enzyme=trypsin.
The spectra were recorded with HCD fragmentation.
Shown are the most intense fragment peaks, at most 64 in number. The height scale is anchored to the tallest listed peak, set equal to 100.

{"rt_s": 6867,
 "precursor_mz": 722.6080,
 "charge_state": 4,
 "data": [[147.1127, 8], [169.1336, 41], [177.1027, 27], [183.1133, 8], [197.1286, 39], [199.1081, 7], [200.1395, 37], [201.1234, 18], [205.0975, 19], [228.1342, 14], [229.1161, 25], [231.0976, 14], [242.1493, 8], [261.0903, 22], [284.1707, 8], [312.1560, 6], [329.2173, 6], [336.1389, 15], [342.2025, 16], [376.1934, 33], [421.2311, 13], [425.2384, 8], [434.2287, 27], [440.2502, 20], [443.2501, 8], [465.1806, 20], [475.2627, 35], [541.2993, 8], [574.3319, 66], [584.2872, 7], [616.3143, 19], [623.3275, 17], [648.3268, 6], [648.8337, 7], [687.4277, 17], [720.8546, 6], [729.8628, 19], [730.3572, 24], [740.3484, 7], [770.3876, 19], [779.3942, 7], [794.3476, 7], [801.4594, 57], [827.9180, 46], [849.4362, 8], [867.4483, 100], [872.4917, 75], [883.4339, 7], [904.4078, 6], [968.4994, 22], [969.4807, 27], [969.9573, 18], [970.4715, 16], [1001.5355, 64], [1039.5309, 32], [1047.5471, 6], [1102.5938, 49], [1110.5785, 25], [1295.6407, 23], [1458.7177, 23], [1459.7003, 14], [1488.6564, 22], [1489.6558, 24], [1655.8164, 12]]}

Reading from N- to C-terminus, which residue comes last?
K, lysine.

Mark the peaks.
y1 +K 147.1127, y2 +H 284.1707, y3 +H 421.2311, y5 +TT 623.3275, y6 +F 770.3876, y7 +P 867.4483, y7++ 434.2287, y8 +T 968.4994, y9 +A 1039.5309, y10 +A 1110.5785, y13 +GGA 1295.6407, y13++ 648.3268, y14 +Y 1458.7177, y14++ 729.8628, y15++ +V 779.3942, y16++ +P 827.9180, y20++ 1047.5471, b2 +GF 205.0975, b3 +M 336.1389, b4 +E 465.1806, b7 +VET 794.3476, y7-H2O 849.4362, y14-H2O++ 720.8546, y17-NH3++ 883.4339, a2 177.1027, int. PTLQ 440.2502, int. PFTTH 584.2872, y13++ isotope 648.8337

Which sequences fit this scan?
GFMEVETPTLQPVYGGAAATPFTTHHK
Confidence: 99%
Likely also present: LDLTEANIVVSGGR/2 at m/z 722.39, with b3 342.2025, y4 376.1934, b4 443.2501, y5 475.2627, y6 574.3319, y8 801.4594, y9 872.4917, y10 1001.5355, y11 1102.5938